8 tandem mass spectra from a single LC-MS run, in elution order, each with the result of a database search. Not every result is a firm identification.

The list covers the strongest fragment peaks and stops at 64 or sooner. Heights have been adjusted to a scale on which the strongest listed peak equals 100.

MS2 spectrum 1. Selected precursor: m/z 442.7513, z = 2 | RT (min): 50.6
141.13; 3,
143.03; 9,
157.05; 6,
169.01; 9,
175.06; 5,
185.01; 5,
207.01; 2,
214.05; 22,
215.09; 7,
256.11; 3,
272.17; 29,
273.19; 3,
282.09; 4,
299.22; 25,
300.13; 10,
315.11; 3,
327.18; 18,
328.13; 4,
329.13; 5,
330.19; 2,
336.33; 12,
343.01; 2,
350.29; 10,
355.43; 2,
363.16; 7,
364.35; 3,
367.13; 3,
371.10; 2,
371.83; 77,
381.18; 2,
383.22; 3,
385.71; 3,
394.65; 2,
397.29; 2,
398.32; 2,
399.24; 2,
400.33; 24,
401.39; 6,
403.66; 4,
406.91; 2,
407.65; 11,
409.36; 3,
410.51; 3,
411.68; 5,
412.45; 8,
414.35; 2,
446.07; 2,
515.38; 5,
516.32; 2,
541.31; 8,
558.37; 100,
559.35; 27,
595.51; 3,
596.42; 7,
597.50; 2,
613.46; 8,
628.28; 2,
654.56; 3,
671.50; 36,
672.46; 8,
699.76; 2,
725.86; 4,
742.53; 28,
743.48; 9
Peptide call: AAALDK(+43.01)PR - tentative
Ions assigned: 143.03 (b2), 175.06 (y1), 214.05 (b3), 272.17 (y2), 299.22 (a4), 327.18 (b4), 336.33 (y5^2+), 371.83 (y6^2+), 407.65 (y7^2+), 541.31 (y4-NH3), 558.37 (y4), 559.35 (y4 iso1), 596.42 (b6-NH3), 597.50 (b6-NH3 iso1), 613.46 (b6), 671.50 (y5), 672.46 (y5 iso1), 742.53 (y6), 743.48 (y6 iso1)

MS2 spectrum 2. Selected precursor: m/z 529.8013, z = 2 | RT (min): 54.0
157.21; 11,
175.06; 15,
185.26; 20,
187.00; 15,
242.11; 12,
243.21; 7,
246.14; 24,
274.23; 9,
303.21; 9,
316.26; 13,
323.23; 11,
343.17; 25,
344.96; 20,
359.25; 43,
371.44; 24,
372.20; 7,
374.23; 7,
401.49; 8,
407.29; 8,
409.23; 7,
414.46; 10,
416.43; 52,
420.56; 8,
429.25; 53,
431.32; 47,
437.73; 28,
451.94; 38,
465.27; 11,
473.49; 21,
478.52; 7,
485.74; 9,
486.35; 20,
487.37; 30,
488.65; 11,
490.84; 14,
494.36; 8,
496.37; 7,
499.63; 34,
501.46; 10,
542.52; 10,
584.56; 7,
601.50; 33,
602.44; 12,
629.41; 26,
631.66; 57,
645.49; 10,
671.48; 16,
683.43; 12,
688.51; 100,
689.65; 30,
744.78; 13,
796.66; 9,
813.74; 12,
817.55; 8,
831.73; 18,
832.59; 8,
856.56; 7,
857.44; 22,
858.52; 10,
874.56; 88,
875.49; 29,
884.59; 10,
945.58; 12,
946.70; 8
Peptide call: LAGESAK(+43.01)LAR - tentative
Ions assigned: 157.21 (a2 or y1-H2O), 175.06 (y1), 185.26 (b2), 242.11 (b3), 246.14 (y2), 344.96 (y6^2+), 359.25 (y3), 409.23 (y7^2+), 473.49 (y9^2+), 584.56 (y5-NH3), 601.50 (y5), 602.44 (y5 iso1), 671.48 (y6-NH3), 683.43 (b7-NH3), 688.51 (y6), 689.65 (y6 iso1), 817.55 (y7), 874.56 (y8), 875.49 (y8 iso1), 884.59 (b9), 945.58 (y9), 946.70 (y9 iso1)

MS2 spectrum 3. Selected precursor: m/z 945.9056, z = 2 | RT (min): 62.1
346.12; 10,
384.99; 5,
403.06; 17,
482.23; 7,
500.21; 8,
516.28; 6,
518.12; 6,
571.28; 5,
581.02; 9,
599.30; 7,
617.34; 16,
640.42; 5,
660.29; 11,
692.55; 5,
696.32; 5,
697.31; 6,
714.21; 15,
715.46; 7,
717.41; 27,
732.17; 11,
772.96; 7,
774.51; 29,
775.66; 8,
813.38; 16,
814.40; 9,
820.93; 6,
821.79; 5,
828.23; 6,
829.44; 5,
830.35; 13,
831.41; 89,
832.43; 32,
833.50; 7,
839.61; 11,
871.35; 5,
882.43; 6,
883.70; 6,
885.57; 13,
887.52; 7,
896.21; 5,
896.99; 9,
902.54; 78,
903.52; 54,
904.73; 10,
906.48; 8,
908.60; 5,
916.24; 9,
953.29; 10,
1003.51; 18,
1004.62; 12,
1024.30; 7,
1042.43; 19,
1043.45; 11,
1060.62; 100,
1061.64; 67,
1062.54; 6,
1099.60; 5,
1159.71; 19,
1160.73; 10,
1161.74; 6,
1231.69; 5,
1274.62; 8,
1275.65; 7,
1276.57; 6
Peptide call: VDN(+0.98)GDDDVGTAGGGGSLGGGGR - fair
Ions assigned: 516.28 (y6), 599.30 (b6-H2O), 617.34 (b6), 660.29 (y8), 714.21 (b7-H2O), 717.41 (y9), 774.51 (y10), 775.66 (y10 iso1), 813.38 (b8-H2O), 831.41 (b8 or y11), 871.35 (b9-NH3), 885.57 (y12-NH3), 902.54 (y12), 903.52 (y12 iso1), 1003.51 (y13), 1004.62 (y13 iso1), 1042.43 (b11-H2O), 1060.62 (y14), 1061.64 (y14 iso1), 1099.60 (b12-H2O), 1159.71 (y15), 1160.73 (y15 iso1), 1231.69 (b14), 1274.62 (y16), 1275.65 (y16 iso1)

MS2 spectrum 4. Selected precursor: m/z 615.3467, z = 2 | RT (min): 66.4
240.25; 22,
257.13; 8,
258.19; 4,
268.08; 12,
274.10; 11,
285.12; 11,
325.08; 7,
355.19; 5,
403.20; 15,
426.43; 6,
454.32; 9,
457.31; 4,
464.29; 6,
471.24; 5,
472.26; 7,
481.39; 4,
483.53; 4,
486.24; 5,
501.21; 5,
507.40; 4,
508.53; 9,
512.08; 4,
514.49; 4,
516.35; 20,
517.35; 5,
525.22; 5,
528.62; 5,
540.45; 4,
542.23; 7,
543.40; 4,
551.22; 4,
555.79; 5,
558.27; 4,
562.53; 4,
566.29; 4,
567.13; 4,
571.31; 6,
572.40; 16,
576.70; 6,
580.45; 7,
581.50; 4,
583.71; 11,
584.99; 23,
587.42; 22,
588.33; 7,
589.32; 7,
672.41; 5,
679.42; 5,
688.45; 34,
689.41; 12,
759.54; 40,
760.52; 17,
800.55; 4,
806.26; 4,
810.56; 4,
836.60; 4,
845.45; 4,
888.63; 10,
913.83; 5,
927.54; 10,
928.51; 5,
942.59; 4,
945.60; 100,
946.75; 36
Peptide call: K(+43.01)IGEATALEVR - fair; alternatively (+43.01)-KIGEATALEVR - speculative
The site of the modification is ambiguous.
Ions assigned for the leading candidate: 257.13 (a2 or y2-NH3), 268.08 (b2-NH3), 274.10 (y2), 285.12 (b2), 325.08 (b3-NH3), 403.20 (y3), 454.32 (b4-NH3), 471.24 (b4), 516.35 (y4), 517.35 (y4 iso1), 525.22 (b5-NH3), 542.23 (b5), 587.42 (y5), 588.33 (y5 iso1), 688.45 (y6), 689.41 (y6 iso1), 759.54 (y7), 760.52 (y7 iso1), 810.56 (b8-NH3), 888.63 (y8), 927.54 (y9-H2O), 945.60 (y9), 946.75 (y9 iso1)

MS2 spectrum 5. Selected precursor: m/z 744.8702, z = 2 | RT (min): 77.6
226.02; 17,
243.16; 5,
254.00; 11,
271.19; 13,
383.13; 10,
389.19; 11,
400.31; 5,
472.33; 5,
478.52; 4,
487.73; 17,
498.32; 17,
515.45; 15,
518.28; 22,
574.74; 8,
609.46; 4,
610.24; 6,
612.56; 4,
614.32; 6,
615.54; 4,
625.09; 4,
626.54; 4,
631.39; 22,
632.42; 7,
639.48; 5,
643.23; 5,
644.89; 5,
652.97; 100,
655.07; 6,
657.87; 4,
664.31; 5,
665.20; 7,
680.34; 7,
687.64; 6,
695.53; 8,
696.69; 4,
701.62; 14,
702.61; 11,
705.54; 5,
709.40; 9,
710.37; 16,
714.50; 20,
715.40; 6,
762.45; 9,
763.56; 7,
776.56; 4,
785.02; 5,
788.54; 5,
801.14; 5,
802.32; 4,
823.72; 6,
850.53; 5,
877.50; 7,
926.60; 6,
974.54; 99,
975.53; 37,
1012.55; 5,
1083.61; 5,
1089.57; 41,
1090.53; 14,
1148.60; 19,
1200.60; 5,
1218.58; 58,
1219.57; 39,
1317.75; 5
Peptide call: K(+43.01)VEDPDMLETIR - tentative; alternatively (+43.01)-KVEDPDMLETIR - speculative
The site of the modification is ambiguous.
Ions assigned for the leading candidate: 243.16 (a2), 271.19 (b2), 383.13 (b3-NH3), 389.19 (y3), 400.31 (b3), 487.73 (y8^2+), 498.32 (b4-NH3), 515.45 (b4), 518.28 (y4), 614.32 (y5-NH3), 631.39 (y5), 632.42 (y5 iso1), 709.40 (b6-H2O), 710.37 (b6-NH3), 762.45 (y6), 877.50 (y7), 974.54 (y8), 975.53 (y8 iso1), 1083.61 (b9-NH3), 1089.57 (y9), 1090.53 (y9 iso1), 1200.60 (y10-H2O), 1218.58 (y10), 1219.57 (y10 iso1), 1317.75 (y11)

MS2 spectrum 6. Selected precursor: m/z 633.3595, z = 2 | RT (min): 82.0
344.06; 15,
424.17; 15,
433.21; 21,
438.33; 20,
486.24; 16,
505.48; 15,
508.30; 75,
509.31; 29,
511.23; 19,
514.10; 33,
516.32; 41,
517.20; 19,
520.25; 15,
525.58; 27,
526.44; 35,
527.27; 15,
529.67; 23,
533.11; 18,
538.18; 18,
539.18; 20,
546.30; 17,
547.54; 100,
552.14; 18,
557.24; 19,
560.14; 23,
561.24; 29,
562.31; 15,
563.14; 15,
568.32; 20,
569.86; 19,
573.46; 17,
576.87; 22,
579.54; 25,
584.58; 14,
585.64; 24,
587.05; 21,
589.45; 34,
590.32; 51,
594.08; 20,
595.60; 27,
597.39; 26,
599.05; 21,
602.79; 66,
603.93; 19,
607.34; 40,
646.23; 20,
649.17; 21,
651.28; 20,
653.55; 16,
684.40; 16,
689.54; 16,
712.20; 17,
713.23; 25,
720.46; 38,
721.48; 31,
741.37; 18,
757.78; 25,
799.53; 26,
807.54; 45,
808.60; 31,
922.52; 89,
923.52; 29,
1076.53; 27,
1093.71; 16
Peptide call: TAK(+43.01)DSLVFLTK - fair; alternatively (+43.01)-TAKDSLVFLTK - speculative
The site of the modification is ambiguous.
Ions assigned for the leading candidate: 344.06 (b3), 508.30 (y4), 509.31 (y4 iso1), 546.30 (b5), 547.54 (y9^2+), 607.34 (y5), 720.46 (y6), 741.37 (b7-NH3), 807.54 (y7), 922.52 (y8), 923.52 (y8 iso1), 1093.71 (y9)

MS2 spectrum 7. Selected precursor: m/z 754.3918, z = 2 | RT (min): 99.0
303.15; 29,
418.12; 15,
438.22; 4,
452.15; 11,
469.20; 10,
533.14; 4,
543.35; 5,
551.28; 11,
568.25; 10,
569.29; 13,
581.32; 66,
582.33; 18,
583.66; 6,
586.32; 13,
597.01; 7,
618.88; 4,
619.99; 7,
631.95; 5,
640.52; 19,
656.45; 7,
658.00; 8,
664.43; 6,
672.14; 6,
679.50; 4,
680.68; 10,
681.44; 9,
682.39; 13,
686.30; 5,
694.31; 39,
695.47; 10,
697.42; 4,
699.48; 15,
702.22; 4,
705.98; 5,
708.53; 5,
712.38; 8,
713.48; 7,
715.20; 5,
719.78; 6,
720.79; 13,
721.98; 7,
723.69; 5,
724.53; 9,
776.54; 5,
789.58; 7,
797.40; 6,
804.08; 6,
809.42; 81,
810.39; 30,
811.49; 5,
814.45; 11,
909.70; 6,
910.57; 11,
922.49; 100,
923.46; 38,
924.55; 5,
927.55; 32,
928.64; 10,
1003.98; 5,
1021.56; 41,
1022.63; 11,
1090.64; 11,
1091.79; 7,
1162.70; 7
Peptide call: DLSK(+43.01)VLDIYDQR - good
Ions assigned: 303.15 (y2), 418.12 (y3), 469.20 (b4-H2O), 568.25 (b5-H2O), 569.29 (b5-NH3), 581.32 (y4), 582.33 (y4 iso1), 586.32 (b5), 597.01 (y9^2+), 640.52 (y10^2+), 682.39 (b6-NH3), 694.31 (y5), 695.47 (y5 iso1), 699.48 (b6), 797.40 (b7-NH3), 809.42 (y6), 810.39 (y6 iso1), 814.45 (b7), 910.57 (b8-NH3), 922.49 (y7), 923.46 (y7 iso1), 927.55 (b8), 928.64 (b8 iso1), 1021.56 (y8), 1022.63 (y8 iso1), 1090.64 (b9), 1091.79 (b9 iso1)

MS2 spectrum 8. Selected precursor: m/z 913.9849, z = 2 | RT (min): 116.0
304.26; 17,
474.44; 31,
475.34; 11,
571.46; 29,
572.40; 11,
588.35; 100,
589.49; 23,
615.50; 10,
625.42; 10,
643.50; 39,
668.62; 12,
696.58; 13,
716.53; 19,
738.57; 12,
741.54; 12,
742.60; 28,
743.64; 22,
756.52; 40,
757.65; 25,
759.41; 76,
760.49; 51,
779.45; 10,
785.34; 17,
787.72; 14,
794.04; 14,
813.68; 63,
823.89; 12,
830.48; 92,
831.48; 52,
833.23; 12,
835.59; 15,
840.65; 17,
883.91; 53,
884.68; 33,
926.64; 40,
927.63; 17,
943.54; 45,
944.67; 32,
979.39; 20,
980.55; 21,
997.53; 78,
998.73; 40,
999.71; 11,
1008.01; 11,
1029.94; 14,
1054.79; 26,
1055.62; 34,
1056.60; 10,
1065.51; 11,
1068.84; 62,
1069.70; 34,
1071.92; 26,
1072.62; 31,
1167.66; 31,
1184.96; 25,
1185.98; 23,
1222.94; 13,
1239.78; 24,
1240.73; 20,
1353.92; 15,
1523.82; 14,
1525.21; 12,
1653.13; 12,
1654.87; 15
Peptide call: DLAEDVLQLAK(+43.01)NGLER - good
Ions assigned: 304.26 (y2), 474.44 (y4), 475.34 (y4 iso1), 571.46 (y5-NH3), 572.40 (y5-NH3 iso1), 588.35 (y5), 589.49 (y5 iso1), 615.50 (a6), 625.42 (b6-H2O), 643.50 (b6), 738.57 (b7-H2O), 741.54 (y6-H2O), 742.60 (y6-NH3), 756.52 (b7), 757.65 (b7 iso1), 759.41 (y6), 830.48 (y7), 831.48 (y7 iso1), 943.54 (y8), 944.67 (y8 iso1), 980.55 (b9-NH3), 997.53 (b9), 998.73 (b9 iso1), 1054.79 (y9-NH3), 1068.84 (b10), 1069.70 (b10 iso1), 1071.92 (y9), 1184.96 (y10), 1185.98 (y10 iso1), 1239.78 (b11), 1240.73 (b11 iso1), 1353.92 (b12), 1523.82 (b14), 1653.13 (b15)

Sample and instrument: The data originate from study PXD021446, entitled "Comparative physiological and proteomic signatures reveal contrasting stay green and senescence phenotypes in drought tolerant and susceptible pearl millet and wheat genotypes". Species listed for the study: Triticum aestivum and [Pennisetum] glaucum subsp. monodii. Recorded for this sample: extract: total protein, SDS-PAGE pre-fractionated, in-gel tryptic digest. Digestion: trypsin. Which instrument and fragmentation? LTQ Orbitrap Elite and CID. MS2 resolution: low (0.5 m/z tolerance).